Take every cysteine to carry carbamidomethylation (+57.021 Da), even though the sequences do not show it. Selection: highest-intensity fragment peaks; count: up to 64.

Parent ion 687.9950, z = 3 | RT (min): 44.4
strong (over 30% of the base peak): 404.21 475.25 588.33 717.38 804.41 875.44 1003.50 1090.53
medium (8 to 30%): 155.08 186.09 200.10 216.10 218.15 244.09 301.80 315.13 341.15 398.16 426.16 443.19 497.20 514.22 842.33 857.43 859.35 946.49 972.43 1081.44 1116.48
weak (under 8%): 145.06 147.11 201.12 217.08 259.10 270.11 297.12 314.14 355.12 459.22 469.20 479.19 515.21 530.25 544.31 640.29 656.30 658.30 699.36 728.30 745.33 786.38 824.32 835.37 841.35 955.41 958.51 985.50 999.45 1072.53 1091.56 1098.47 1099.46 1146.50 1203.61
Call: GAANEASSGNLSGAASELAGEAK, high, 99%
Modified residues: none; Monoisotopic mass: 2060.9611 Da; Precursor error: +1.0 ppm; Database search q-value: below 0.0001; Protein: LEA domain protein (SMACR_05938, A0A8S8ZK75); Protein positions: 206-228; Observed mass: 2060.963 Da; Residues whose order the peaks leave open: G1-A3, S7-N10, G20-E21
Annotated peaks: 804.41: y8, 1003.50: y11, 875.44: y9, 1090.53: y12, 588.33: y6, 475.25: y5, 404.21: y4, 717.38: y7, 859.35: b10, 218.15: y2, 946.49: y10, 426.16: b5-NH3, 443.19: b5, 497.20: b6-NH3, 972.43: b11, 514.22: b6, 842.33: b10-NH3, 1116.48: b13, 244.09: internal NE, 216.10: internal SGA, 315.13: internal ANE, 186.09: internal AN, 200.10: b3, 857.43: y9-H2O, 1072.53: y12-H2O, 955.41: b11-NH3, 841.35: b10-H2O, 201.12: y2-NH3, 147.11: y1, 314.14: b4, 217.08: internal SE, 985.50: y11-H2O, 699.36: y7-H2O, 1099.46: b13-NH3, 297.12: b4-NH3, 145.06: internal SG, 1203.61: y13, 259.10: internal SGN

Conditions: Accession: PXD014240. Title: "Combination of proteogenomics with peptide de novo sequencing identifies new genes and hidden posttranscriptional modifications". This sample is of Sordaria macrospora origin. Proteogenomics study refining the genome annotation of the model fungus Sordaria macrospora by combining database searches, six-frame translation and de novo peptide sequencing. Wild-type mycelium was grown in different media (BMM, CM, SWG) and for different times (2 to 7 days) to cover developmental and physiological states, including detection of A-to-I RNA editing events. Protease used: trypsin.